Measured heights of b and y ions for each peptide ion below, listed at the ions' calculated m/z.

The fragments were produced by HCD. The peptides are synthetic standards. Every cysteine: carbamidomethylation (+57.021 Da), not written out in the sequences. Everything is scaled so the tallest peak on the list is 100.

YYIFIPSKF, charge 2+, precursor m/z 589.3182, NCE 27
<peaks>
478.266 (100) = y4
327.134 (75) = b2
851.503 (70) = y7
738.419 (51) = y6
591.350 (27) = y5
440.218 (20) = b3
1014.566 (12) = y8
587.286 (12) = b4
294.181 (8) = y2
166.086 (5) = y1
700.370 (4) = b5
381.213 (3) = y3
426.255 (3) = y7++
507.787 (1) = y8++
</peaks>

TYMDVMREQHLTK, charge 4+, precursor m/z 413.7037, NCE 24
<peaks>
628.824 (100) = y10++
463.232 (35) = y11+++
571.311 (31) = y9++
694.345 (21) = y11++
521.777 (14) = y8++
517.587 (12) = y12+++
147.113 (11) = y1
265.118 (9) = b2
419.552 (8) = y10+++
381.210 (5) = y9+++
248.160 (5) = y2
361.245 (3) = y3
702.824 (1) = b11++
456.257 (1) = y7++
498.303 (1) = y4
</peaks>

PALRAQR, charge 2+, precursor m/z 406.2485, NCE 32
<peaks>
175.119 (100) = y1
169.097 (60) = b2
637.378 (57) = b6
374.215 (34) = y3
357.722 (24) = y6++
438.282 (22) = b4
322.204 (12) = y5++
509.319 (12) = b5
303.178 (7) = y2
</peaks>

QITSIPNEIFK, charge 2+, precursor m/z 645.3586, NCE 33
<peaks>
747.404 (100) = y6
147.113 (33) = y1
1048.567 (29) = y9
242.150 (24) = b2
294.181 (17) = y2
947.520 (15) = y8
860.488 (13) = y7
407.265 (9) = y3
343.198 (7) = b3
374.205 (6) = y6++
650.351 (5) = y5
536.308 (4) = y4
</peaks>

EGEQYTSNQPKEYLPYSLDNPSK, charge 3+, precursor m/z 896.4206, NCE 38
<peaks>
1020.500 (100) = y9
331.198 (95) = y3
760.384 (47) = y7
445.241 (47) = y4
187.071 (36) = b2
560.267 (32) = y5
147.113 (24) = y1
234.145 (21) = y2
923.447 (20) = y8
337.179 (16) = y6++
1133.584 (12) = y10
510.753 (9) = y9++
316.114 (9) = b3
1296.647 (9) = y11
1650.837 (8) = y14
673.352 (8) = y6
</peaks>

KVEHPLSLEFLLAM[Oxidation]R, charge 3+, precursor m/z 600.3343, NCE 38
<peaks>
494.272 (100) = b4
506.276 (78) = y4
393.191 (55) = y3
619.360 (39) = y5
1033.568 (33) = b9
175.119 (32) = y1
766.428 (29) = y6
396.224 (19) = b7++
791.441 (18) = b7
704.409 (17) = b6
904.525 (16) = b8
517.287 (15) = b9++
1180.636 (12) = b10
895.471 (12) = y7
591.325 (11) = b5
322.154 (8) = y2
452.766 (8) = b8++
352.708 (7) = b6++
296.166 (6) = b5++
1095.587 (5) = y9
357.213 (4) = b3
590.822 (3) = b10++
253.641 (2) = y4++
1293.720 (2) = b11
1008.555 (2) = y8
247.640 (1) = b4++
228.171 (1) = b2
</peaks>

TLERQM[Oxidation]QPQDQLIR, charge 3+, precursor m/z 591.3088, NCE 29
<peaks>
869.484 (100) = y7
779.394 (93) = y12++
435.246 (56) = y7++
644.373 (46) = y5
903.435 (37) = b7
215.139 (36) = b2
529.346 (32) = y4
775.377 (25) = b6
772.431 (21) = y6
175.119 (15) = y1
714.872 (13) = y11++
452.221 (12) = b7++
628.341 (12) = b5
388.192 (11) = b6++
835.936 (10) = y13++
401.287 (9) = y3
288.203 (7) = y2
500.283 (6) = b4
997.543 (4) = y8
500.748 (4) = b8++
314.674 (3) = b5++
344.182 (3) = b3
686.320 (2) = b11++
622.290 (2) = b10++
742.862 (1) = b12++
564.777 (1) = b9++
</peaks>

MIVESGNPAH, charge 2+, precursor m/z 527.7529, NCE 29
<peaks>
810.374 (100) = y8
245.132 (84) = b2
582.263 (52) = y6
711.306 (48) = y7
156.077 (42) = y1
324.167 (42) = y3
495.231 (16) = y5
344.200 (14) = b3
923.458 (9) = y9
438.210 (4) = y4
473.243 (4) = b4
405.691 (4) = y8++
227.114 (3) = y2
356.156 (2) = y7++
</peaks>